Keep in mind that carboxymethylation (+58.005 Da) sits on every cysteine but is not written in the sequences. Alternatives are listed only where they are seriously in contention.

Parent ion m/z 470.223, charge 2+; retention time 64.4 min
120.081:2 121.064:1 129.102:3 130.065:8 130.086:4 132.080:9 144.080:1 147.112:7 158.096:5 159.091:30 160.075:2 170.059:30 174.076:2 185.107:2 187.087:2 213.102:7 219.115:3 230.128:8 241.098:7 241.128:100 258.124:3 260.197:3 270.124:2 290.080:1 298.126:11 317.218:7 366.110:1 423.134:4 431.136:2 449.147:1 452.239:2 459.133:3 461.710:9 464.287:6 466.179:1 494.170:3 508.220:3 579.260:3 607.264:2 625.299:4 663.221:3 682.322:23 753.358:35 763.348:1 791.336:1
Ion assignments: 120.081 [immonium F], 129.102 [y1-H2O], 130.086 [y1-NH3], 147.112 [y1], 159.091 [immonium W], 230.128 [a2], 258.124 [b2], 260.197 [y2], 290.080 [internal AGC], 317.218 [y3], 366.110 [internal GCF], 423.134 [internal GCFG], 461.710 [p-NH3^2], 464.287 [y4], 625.299 [y5], 682.322 [y6], 753.358 [y7]
Interpretation: WAGCFGIK
Confidence: firm, 99%
Formula: C44H62N10O11S
Theoretical neutral mass: 938.4320 Da
Cleavages seen: 7 of 7
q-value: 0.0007
From protein: SPARC (SPARC, P09486)
Organism: Homo sapiens
Specificity: one end was not made by the enzyme
Order not fixed by the main ion series: none

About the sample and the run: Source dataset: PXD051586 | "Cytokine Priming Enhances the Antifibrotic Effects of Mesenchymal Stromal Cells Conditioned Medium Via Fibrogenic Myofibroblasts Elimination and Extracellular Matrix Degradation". The material is from Homo sapiens. Sample conditions: strain: adipose-derived mesenchymal stromal cells; material: conditioned medium; treatment: none (resting); extract: proteins retained on 3 kDa filter. The digestion used trypsin. The instrument in this experiment was Orbitrap Fusion.